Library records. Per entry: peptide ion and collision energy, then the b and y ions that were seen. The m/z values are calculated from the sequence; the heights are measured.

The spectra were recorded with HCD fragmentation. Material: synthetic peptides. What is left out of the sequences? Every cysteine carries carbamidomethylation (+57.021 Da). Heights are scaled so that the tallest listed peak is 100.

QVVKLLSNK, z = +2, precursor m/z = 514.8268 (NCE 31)
peak 147.113 / 32 y1;
peak 228.134 / 34 b2;
peak 261.156 / 15 y2;
peak 327.203 / 9 b3;
peak 348.188 / 41 y3;
peak 351.729 / 15 y6++;
peak 401.263 / 13 y7++;
peak 441.774 / 8 b8++;
peak 450.797 / 6 y8++;
peak 455.298 / 1 b4;
peak 461.272 / 37 y4;
peak 568.382 / 3 b5;
peak 574.356 / 55 y5;
peak 681.466 / 6 b6;
peak 702.451 / 50 y6;
peak 768.498 / 2 b7;
peak 801.519 / 100 y7;
peak 882.541 / 5 b8;
peak 900.588 / 10 y8

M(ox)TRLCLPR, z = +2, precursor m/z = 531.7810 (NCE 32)
peak 175.119 / 100 y1;
peak 249.090 / 8 b2;
peak 272.172 / 47 y2;
peak 339.657 / 15 b5++;
peak 385.256 / 19 y3;
peak 407.739 / 12 y6++;
peak 458.263 / 29 y7++;
peak 518.276 / 7 b4;
peak 545.286 / 44 y4;
peak 658.370 / 64 y5;
peak 678.306 / 20 b5;
peak 791.390 / 51 b6

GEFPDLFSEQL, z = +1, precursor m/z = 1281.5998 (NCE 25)
peak 187.071 / 1 b2;
peak 260.160 / 6 y2;
peak 334.140 / 7 b3;
peak 389.203 / 2 y3;
peak 431.193 / 2 b4;
peak 476.235 / 5 y4;
peak 546.219 / 4 b5;
peak 623.304 / 26 y5;
peak 659.304 / 48 b6;
peak 736.388 / 14 y6;
peak 806.372 / 96 b7;
peak 893.404 / 33 b8;
peak 948.467 / 100 y8;
peak 1022.447 / 52 b9;
peak 1095.536 / 42 y9;
peak 1150.505 / 49 b10

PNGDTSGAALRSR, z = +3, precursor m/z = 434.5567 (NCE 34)
peak 175.119 / 6 y1;
peak 212.103 / 9 b2;
peak 262.151 / 2 y2;
peak 269.124 / 1 b3;
peak 365.720 / 7 y7++;
peak 384.151 / 2 b4;
peak 409.236 / 13 y8++;
peak 459.759 / 51 y9++;
peak 517.273 / 8 y10++;
peak 545.784 / 50 y11++;
peak 602.805 / 100 y12++;
peak 817.464 / 2 y8;
peak 918.512 / 1 y9

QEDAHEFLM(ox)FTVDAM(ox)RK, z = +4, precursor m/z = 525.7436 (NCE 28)
peak 147.113 / 27 y1;
peak 261.147 / 35 y4++;
peak 318.660 / 19 y5++;
peak 368.195 / 17 y6++;
peak 377.516 / 10 y9+++;
peak 415.211 / 11 y10+++;
peak 418.718 / 47 y7++;
peak 492.253 / 100 y8++;
peak 552.934 / 9 y13+++;
peak 559.235 / 19 b9++;
peak 565.770 / 77 y9++;
peak 576.613 / 15 y14+++;
peak 614.955 / 21 y15+++;
peak 622.312 / 44 y10++;
peak 636.313 / 96 y5;
peak 651.954 / 10 b16+++;
peak 657.969 / 11 y16+++;
peak 695.846 / 16 y11++;
peak 735.382 / 53 y6;
peak 760.368 / 17 y12++;
peak 836.429 / 20 y7;
peak 983.498 / 12 y8

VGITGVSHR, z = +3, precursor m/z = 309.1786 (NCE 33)
peak 157.097 / 6 b2;
peak 175.119 / 100 y1;
peak 312.178 / 12 y2;
peak 399.210 / 46 y3;
peak 498.278 / 21 y4;
peak 555.300 / 43 y5;
peak 656.347 / 60 y6

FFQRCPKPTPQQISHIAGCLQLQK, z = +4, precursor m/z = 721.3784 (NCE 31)
peak 147.113 / 37 y1;
peak 275.171 / 22 y2;
peak 295.144 / 17 b2;
peak 370.171 / 7 b5++;
peak 388.255 / 19 y3;
peak 463.236 / 7 b11+++;
peak 482.745 / 26 b7++;
peak 505.922 / 11 b12+++;
peak 516.314 / 12 y4;
peak 531.271 / 9 b8++;
peak 572.628 / 10 b14+++;
peak 574.310 / 23 y15+++;
peak 579.304 / 14 b4;
peak 581.795 / 22 b9++;
peak 584.319 / 16 y10++;
peak 618.314 / 44 b15+++;
peak 630.321 / 8 b10++;
peak 656.009 / 27 b16+++;
peak 679.688 / 29 b17+++;
peak 694.351 / 16 b11++;
peak 698.695 / 9 b18+++;
peak 752.038 / 37 b19+++;
peak 758.380 / 18 b12++;
peak 789.429 / 16 y6;
peak 789.733 / 17 b20+++;
peak 814.922 / 17 b13++;
peak 832.419 / 46 b21+++;
peak 846.450 / 54 y7;
peak 858.438 / 48 b14++;
peak 860.962 / 42 y15++;
peak 911.486 / 14 y16++;
peak 917.487 / 100 y8;
peak 926.967 / 46 b15++;
peak 960.012 / 56 y17++;
peak 964.482 / 29 b7;
peak 983.509 / 12 b16++;
peak 1030.571 / 29 y9;
peak 1167.630 / 9 y10;
peak 1248.125 / 9 b21++;
peak 1254.662 / 9 y11